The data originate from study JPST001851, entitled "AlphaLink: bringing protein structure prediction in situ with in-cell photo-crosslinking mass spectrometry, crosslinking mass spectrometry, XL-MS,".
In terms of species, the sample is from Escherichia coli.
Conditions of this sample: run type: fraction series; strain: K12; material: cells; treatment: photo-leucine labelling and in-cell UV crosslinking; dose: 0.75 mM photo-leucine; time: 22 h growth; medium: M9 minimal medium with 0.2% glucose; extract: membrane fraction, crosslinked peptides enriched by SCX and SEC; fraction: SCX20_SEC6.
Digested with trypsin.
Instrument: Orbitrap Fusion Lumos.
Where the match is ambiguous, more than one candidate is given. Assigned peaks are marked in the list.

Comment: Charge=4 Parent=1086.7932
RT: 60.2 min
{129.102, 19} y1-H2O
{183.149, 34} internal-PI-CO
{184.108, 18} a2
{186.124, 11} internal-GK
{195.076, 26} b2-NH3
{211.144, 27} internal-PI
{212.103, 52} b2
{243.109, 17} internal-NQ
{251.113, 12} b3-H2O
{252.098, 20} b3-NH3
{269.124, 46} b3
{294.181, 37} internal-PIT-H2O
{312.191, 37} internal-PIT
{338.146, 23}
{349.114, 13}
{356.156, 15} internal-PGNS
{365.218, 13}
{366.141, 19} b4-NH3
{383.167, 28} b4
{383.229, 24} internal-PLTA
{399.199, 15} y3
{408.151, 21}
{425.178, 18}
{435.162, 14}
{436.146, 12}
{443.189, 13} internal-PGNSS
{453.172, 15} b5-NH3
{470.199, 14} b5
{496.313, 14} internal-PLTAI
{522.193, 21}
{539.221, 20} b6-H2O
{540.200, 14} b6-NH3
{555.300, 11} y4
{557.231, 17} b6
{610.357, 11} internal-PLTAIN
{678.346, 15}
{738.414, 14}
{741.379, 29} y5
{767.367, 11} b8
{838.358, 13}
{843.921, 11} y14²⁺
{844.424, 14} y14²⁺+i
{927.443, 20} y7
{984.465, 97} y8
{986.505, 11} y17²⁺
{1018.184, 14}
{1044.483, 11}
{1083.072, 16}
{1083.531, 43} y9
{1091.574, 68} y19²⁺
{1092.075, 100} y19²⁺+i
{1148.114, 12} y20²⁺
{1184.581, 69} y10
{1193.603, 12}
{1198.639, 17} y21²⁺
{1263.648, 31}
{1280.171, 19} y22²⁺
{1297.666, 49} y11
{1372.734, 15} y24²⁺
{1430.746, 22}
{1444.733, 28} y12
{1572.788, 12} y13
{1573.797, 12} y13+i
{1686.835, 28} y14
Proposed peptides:
  NPGNSSPITSESNTVDGKYTLPLTAINQFLTVGGEWRHDK, confident
Formula: C190H295N53O64 | Theoretical neutral mass: 4343.1458 Da | Precursor error: -0.5 ppm | Cleavages seen: 23 of 39 | From protein: Colicin I receptor (cirA, P17315) | Protein positions: 303-342 | Observed mass: 4343.144 Da